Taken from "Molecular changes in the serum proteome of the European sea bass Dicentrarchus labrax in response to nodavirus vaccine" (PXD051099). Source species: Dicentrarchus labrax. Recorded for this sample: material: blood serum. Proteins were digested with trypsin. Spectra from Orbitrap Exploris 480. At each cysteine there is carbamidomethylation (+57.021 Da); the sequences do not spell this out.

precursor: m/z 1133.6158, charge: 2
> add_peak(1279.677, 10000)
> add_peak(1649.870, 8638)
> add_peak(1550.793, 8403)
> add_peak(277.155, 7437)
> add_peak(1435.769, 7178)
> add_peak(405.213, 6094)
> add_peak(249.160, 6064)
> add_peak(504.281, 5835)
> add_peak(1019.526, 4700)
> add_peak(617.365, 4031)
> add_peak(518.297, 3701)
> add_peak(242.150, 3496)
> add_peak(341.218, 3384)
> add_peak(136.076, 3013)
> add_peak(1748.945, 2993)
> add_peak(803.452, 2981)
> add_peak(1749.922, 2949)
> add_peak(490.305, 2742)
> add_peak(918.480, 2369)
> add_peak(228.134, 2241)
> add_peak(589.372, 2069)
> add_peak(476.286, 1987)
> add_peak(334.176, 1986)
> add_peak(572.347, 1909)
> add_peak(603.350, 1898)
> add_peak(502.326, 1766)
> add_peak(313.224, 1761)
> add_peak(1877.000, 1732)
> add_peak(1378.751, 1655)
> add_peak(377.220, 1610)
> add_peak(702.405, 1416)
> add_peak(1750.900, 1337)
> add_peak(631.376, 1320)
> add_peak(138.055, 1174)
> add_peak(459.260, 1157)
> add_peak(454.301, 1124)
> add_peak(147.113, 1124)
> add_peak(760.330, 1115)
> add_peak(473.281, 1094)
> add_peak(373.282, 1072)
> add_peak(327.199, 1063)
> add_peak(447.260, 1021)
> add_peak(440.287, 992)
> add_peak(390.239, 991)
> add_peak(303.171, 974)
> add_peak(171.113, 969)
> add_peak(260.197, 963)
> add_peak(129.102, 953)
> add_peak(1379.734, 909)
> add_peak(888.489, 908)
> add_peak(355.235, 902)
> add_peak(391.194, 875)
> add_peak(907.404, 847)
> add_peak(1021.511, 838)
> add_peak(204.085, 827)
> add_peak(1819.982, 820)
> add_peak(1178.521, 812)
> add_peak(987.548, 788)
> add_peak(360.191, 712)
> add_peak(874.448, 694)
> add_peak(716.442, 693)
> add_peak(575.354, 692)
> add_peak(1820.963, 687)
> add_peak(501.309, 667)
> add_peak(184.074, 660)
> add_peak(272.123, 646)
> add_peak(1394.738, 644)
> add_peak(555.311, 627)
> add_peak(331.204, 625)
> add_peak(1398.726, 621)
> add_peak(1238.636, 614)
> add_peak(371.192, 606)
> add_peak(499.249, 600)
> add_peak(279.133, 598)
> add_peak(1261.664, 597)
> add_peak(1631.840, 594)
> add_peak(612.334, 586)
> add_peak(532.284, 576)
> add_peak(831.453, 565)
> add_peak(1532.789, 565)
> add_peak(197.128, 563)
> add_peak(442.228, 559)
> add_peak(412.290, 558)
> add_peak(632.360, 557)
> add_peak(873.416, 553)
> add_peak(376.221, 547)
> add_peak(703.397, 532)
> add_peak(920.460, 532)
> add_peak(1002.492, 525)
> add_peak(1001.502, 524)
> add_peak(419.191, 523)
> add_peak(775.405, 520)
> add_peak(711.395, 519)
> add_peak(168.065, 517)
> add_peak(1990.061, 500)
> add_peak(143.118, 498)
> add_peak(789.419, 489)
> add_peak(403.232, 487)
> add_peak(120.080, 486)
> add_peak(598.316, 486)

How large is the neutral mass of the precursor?
Neutral mass: 2265.217 Da; formula: (m/z − 1.00728) × 2.

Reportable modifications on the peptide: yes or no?
No, nothing to report.

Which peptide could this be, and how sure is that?
1. IYLGAVVDGVFLTDTAEELLK: 0.99

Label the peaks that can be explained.
147.113 -> y1, 260.197 -> y2, 373.282 -> y3, 502.326 -> y4, 631.376 -> y5, 702.405 -> y6, 803.452 -> y7, 918.480 -> y8, 1019.526 -> y9, 1279.677 -> y11, 1378.751 -> y12, 1435.769 -> y13, 1550.793 -> y14, 1649.870 -> y15, 1748.945 -> y16, 1819.982 -> y17, 1877.000 -> y18, 1990.061 -> y19, 277.155 -> b2, 390.239 -> b3, 447.260 -> b4, 518.297 -> b5, 617.365 -> b6, 716.442 -> b7, 831.453 -> b8, 888.489 -> b9, 987.548 -> b10, 129.102 -> y1-H2O, 1001.502 -> y9-H2O, 1002.492 -> y9-NH3, 1261.664 -> y11-H2O, 1532.789 -> y14-H2O, 1631.840 -> y15-H2O, 249.160 -> a2, 490.305 -> a5, 589.372 -> a6, 143.118 -> internal LG-CO, 171.113 -> internal LG, 228.134 -> internal GAV, 242.150 -> internal LGA, 272.123 -> internal VDG, 334.176 -> internal YLG, 341.218 -> internal LGAV, 371.192 -> internal VVDG, 405.213 -> internal YLGA, 419.191 -> internal DGVF, 120.080 -> imm. F, 136.076 -> imm. Y

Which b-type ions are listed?
b2, b3, b4, b5, b6, b7, b8, b9 and b10.

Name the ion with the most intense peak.
Peak at m/z 1279.677, assigned y11: the last 11 residues (FLTDTAEELLK), charge 1+.

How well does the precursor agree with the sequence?
Referenced to the computed m/z of 1133.6145, the error is +1.2 ppm.

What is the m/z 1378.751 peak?
The peak at m/z 1378.751 is the ion y12, which here means the last 12 residues (VFLTDTAEELLK), charge 1+.